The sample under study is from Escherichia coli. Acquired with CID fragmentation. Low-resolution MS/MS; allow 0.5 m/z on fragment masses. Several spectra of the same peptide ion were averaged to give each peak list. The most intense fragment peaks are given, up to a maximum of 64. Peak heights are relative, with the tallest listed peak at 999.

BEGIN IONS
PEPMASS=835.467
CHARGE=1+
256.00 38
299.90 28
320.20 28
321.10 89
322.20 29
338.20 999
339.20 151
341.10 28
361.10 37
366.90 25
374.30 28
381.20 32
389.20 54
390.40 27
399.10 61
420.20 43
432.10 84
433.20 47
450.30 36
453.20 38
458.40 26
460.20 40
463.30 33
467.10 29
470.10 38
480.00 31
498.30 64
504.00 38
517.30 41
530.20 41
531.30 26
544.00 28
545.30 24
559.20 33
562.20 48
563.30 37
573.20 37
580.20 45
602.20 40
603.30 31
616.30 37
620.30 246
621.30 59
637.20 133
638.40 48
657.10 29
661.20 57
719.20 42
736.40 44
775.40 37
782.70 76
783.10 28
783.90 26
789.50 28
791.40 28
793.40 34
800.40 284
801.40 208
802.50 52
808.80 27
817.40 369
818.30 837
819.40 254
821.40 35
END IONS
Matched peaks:
321.10  y2-17
338.20  y2
620.30  y5-17
621.30  y5-17 iso1
637.20  y5
817.40  p-18
818.30  p-17
Top hit: VVGLEYR 99%
Mods: none | Elemental formula: C38H62N10O11 | Backbone bonds with an ion: 2 of 6